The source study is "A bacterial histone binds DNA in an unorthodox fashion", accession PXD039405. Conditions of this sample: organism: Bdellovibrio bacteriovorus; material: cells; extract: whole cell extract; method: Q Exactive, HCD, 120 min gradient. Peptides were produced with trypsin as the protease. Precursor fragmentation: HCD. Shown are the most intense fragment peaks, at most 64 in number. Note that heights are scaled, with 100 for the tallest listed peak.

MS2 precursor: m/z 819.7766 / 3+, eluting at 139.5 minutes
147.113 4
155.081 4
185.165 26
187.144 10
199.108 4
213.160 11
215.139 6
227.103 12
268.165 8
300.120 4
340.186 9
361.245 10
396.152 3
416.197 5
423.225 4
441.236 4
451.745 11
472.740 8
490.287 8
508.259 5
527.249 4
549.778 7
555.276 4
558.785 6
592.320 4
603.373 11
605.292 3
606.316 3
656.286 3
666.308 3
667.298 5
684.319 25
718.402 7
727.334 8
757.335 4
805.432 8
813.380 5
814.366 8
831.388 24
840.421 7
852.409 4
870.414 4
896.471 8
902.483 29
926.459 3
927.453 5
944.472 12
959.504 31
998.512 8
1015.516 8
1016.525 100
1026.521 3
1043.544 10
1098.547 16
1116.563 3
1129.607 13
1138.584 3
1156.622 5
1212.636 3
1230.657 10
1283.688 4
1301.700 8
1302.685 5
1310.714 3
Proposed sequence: VLPELTNEFLATLGGPSDLETLK
ID confidence: secure, 99%
Competing matches: none
Error: +1.2 ppm; Intensity explained: 67%; Cleavages seen: 15 of 22; Order not shown by the fragments: V1-L2, P3-E8, T21-L22
Peak labels:
ion	m/z
y1	147.113
int. GP	155.081
a2	185.165
int. LT-CO	187.144
int. PE-CO	199.108
b2	213.160
int. LT	215.139
int. PE	227.103
int. PSD	300.120
int. LPE	340.186
y3	361.245
int. PELT	441.236
y8^2	451.745
y4	490.287
int. PELTN	555.276
y5	603.373
int. PELTNE	684.319
y6	718.402
y7	805.432
b8	896.471
y8	902.483
y9	959.504
y10-H2O	998.512
y10	1016.525
b9-NH3	1026.521
b9	1043.544
y11	1129.607
b10	1156.622
y12	1230.657
y13-H2O	1283.688
y13	1301.700